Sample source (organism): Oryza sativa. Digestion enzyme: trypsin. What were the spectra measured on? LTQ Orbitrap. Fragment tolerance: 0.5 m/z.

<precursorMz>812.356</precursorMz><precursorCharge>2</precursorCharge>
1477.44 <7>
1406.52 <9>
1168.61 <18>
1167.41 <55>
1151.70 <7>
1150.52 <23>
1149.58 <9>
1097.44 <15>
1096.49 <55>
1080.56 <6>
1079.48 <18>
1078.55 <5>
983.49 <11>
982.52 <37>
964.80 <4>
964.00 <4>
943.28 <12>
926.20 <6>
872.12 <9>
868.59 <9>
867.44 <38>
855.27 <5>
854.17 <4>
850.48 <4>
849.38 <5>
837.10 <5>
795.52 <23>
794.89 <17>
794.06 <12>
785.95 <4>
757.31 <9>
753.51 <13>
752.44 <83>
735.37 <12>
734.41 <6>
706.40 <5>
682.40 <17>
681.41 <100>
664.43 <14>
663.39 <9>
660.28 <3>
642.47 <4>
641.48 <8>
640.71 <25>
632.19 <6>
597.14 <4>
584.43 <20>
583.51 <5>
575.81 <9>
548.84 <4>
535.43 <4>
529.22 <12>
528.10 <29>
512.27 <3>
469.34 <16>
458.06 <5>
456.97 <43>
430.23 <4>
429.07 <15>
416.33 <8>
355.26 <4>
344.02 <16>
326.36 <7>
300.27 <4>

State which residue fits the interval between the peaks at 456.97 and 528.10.
That is a gap of 71.13, so it matches alanine (A) (residue mass 71.04).

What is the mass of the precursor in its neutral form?
Computed: 1622.697 Da. Method: (m/z − 1.00728) × 2.

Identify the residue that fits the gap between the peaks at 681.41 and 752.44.
Observed 71.03, residue mass 71.04, matched to alanine (A).

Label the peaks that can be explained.
355.26 y3; 469.34 y4; 681.41 y6; 752.44 y7; 867.44 y8; 982.52 y9; 1096.49 y10; 548.84 y10 2+; 1167.41 y11; 640.71 y12 2+; 706.40 y13 2+; 344.02 b3; 456.97 b4; 528.10 b5; 757.31 b7; 943.28 b9; 1406.52 b13; 1477.44 b14; 663.39 y6-H2O; 664.43 y6-NH3; 734.41 y7-H2O; 735.37 y7-NH3; 849.38 y8-H2O; 1078.55 y10-H2O; 1079.48 y10-NH3; 1149.58 y11-H2O; 1150.52 y11-NH3; 855.27 b8-NH3; 429.07 a4; 584.43 y5 or y11 2+; 458.06 b4 isotope; 529.22 b5 isotope; 682.40 y6 isotope; 753.51 y7 isotope; 868.59 y8 isotope; 983.49 y9 isotope; 1080.56 y10-NH3 isotope; 1097.44 y10 isotope; 1151.70 y11-NH3 isotope

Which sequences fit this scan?
(-17.03)-QTMIANDDAPDNHAK
Conf.: 99%
Close rivals: none close

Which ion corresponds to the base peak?
Peak m/z 681.41 -> y6: the last 6 residues (PDNHAK), charge 1+.

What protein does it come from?
Auxin transport protein BIG (Os09g0247700, B9G2A8), residues 2431 to 2445; it is shared, with other genes numbering 1.